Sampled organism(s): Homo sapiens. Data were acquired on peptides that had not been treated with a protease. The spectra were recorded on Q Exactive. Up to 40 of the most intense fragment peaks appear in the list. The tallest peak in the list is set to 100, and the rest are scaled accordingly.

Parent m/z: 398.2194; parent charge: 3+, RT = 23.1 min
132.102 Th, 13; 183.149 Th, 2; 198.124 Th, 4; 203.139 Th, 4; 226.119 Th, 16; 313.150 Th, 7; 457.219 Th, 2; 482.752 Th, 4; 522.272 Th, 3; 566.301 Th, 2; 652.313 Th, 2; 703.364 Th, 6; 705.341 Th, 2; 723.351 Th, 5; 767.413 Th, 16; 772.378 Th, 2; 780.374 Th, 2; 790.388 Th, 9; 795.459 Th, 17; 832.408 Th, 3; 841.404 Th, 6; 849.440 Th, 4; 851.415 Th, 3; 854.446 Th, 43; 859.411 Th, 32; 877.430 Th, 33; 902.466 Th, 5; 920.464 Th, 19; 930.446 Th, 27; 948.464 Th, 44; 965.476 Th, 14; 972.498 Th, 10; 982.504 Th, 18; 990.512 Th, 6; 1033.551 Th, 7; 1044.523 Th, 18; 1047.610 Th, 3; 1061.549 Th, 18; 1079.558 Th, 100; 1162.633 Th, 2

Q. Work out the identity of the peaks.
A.
132.102,y(1)+
203.139,y(2)+
767.413,y(7)+
854.446,y(8)+
982.504,y(9)+
1079.558,y(10)+
990.512,b(9)+
1061.549,b(10)+
965.476,y(9)-NH3+
482.752,y(9)-H2O++
972.498,b(9)-H2O+
1044.523,b(10)-NH3+
522.272,b(10)-H2O++
183.149,a(2)+
1033.551,a(10)+
198.124,int(PQ-CO)
226.119,int(PQ)
313.150,int(PQS)
566.301,int(PQSPR)
703.364,int(PQSPRH)

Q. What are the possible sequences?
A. IPQSPRHSSAL
Certainty: very high

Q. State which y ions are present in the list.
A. y1, y2, y7, y8, y9 and y10.

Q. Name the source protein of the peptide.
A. Serine/threonine-protein kinase 16 (STK16, O75716), residues 255 to 265.